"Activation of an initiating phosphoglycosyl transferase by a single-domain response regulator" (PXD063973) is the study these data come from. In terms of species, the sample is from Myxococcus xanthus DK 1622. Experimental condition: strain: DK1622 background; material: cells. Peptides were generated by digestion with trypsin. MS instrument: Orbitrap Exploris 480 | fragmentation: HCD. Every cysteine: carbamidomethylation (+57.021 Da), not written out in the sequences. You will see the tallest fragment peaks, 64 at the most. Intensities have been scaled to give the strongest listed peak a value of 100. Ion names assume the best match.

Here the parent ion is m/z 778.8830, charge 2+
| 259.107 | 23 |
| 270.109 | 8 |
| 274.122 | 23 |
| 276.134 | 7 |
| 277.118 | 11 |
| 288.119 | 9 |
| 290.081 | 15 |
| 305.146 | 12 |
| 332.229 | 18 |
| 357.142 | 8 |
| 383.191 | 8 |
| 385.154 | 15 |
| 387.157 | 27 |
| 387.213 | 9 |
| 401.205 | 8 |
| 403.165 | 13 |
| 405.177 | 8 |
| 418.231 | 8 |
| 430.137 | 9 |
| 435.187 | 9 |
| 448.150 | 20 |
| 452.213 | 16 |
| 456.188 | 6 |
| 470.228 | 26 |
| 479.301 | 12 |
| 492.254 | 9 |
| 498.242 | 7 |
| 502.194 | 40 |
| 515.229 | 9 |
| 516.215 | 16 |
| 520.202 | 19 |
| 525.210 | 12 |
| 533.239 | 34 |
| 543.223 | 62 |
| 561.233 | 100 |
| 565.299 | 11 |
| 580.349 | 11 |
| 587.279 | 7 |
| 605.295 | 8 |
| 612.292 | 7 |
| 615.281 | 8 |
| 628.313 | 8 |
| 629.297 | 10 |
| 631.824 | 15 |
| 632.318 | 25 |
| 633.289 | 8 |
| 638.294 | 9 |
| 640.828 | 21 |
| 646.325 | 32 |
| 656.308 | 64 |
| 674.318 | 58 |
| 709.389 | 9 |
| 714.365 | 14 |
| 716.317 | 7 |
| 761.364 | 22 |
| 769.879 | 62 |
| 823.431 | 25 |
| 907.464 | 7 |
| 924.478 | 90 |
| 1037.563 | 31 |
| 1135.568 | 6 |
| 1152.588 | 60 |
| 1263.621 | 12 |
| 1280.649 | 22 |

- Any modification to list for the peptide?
  None to report.

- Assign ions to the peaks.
  332.229 y_3 +KGK, 479.301 y_4 +F, 580.349 y_5 +T, 709.389 y_6 +E, 823.431 y_7 +N, 924.478 y_8 +T, 1037.563 y_9 +I, 1152.588 y_10 +D, 1280.649 y_11 +Q, 640.828 y_11^2, 714.365 y_12^2 +F, 277.118 b_2 +EF, 405.177 b_3 +Q, 520.202 b_4 +D, 633.289 b_5 +I, 907.464 y_8-NH3, 1135.568 y_10-NH3, 1263.621 y_11-NH3, 631.824 y_11-H2O^2, 632.318 y_11-NH3^2, 259.107 b_2-H2O, 502.194 b_4-H2O, 615.281 b_5-H2O, 716.317 b_6-H2O, 605.295 a_5, 769.879 precursor-H2O^2, 276.134 FQ internal

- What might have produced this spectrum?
  1. EFQDITNETFKGK 0.99

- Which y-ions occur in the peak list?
  y3, y4, y5, y6, y7, y8, y9, y10, y11 and y12.

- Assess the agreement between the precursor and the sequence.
  The calculated m/z equals 778.8832; accordingly, the error equals -0.3 ppm.

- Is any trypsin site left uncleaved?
  1: after K11.

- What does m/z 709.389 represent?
  The ion observed at m/z 709.389 is y_6. It represents the last 6 residues (ETFKGK), charge 1+.